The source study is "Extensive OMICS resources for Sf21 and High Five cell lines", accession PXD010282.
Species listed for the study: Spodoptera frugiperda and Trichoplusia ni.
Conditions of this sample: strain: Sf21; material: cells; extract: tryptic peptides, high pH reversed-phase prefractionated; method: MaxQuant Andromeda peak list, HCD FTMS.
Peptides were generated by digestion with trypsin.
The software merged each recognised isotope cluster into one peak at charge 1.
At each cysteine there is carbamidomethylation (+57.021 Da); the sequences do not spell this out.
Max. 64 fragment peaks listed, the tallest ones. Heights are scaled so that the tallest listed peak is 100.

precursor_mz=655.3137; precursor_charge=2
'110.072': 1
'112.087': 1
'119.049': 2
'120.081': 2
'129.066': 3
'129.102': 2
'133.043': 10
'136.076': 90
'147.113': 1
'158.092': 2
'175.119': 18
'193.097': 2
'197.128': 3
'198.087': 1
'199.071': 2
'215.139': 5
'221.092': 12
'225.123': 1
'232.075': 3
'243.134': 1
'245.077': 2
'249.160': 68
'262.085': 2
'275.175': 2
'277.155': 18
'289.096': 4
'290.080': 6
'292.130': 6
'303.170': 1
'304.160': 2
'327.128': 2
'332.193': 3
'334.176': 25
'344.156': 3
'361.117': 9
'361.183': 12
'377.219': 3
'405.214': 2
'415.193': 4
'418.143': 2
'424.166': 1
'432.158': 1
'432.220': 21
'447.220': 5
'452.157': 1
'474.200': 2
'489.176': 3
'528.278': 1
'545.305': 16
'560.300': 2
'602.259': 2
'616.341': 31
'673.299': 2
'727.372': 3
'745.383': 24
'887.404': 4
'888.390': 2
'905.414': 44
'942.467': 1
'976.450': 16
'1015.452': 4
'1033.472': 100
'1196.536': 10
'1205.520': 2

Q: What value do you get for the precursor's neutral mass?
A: It comes to 1308.613 Da, via (m/z − 1.00728) × 2.

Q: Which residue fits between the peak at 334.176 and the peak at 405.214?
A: That is a gap of 71.038, so it matches alanine (A) (residue mass 71.037).

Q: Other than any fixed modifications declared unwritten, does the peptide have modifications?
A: Modifications to report: none.

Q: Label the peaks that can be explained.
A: 175.119 y1 +R, 304.160 y2 +E, 361.183 y3 +G, 432.220 y4 +A, 545.305 y5 +L, 616.341 y6 +A, 745.383 y7 +E, 905.414 y8 +C, 976.450 y9 +A, 1033.472 y10 +G, 1196.536 y11 +Y, 277.155 b2 +LY, 334.176 b3 +G, 405.214 b4 +A, 158.092 y1-17, 344.156 y3-17, 415.193 y4-17, 528.278 y5-17, 727.372 y7-18, 887.404 y8-18, 888.390 y8-17, 249.160 a2, 377.219 a4, 129.066 int(GA), 193.097 int(YG-28), 221.092 int(YG), 232.075 int(AC), 262.085 int(CE-28), 289.096 int(GAC), 290.080 int(CE), 292.130 int(YGA), 361.117 int(ACE), 452.157 int(YGAC), 474.200 int(CEAL), 112.087 Imm-R-17, 133.043 Imm-C(cam), 136.076 Imm-Y

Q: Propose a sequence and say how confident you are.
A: LYGACEALAGER 0.99